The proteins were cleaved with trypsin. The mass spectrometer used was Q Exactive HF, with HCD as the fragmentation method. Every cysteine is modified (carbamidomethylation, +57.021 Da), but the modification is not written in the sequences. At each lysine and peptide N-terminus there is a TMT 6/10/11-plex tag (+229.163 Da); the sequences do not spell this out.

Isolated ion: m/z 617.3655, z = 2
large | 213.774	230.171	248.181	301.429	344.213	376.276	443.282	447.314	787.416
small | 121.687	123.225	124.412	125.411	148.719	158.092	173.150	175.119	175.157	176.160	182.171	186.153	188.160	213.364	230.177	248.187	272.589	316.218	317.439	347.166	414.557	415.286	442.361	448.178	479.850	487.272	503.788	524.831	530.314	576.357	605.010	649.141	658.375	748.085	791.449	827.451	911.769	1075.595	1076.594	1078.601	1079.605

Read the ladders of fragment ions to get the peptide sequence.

The precursor at m/z 617.3655 with charge 2+ has a neutral mass of 1232.716 Da.

y ladder, read from the C-terminal end, beginning with water plus a proton (19.018):
y1 376.276: +357.258 = K(+229.16)
y2 447.314: +71.038 = A
y3 576.357: +129.043 = E
y5 791.449: +215.092 = a mass that would fit N + T, or Q + S
From the final y ion to the whole peptide (MH+): 442.27 = a mass that would fit G + R, or N + V, after taking off the terminal +229.16

b ladder, read from the N-terminal end, beginning with a proton (1.007):
b1 344.213: +343.206 = N with the terminal +229.16
b2 443.282: +99.069 = V
b3 530.314: +87.032 = S
b4 658.375: +128.061 = Q
b5 787.416: +129.041 = E
The gap from the last b ion to the whole peptide (MH+, less water) is 428.30, which corresponds to a mass that would fit A + K(+229.16)

So the match is NVSQEAK, and its mass works out to 1232.713 Da.

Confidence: secure, 99%
Peak assignments: 230.171 = tag ion; 344.213 = b1; 443.282 = b2; 447.314 = y2; 376.276 = y1; 787.416 = b5; 415.286 = a2; 576.357 = y3; 530.314 = b3; 658.375 = b4; 791.449 = y5; 316.218 = a1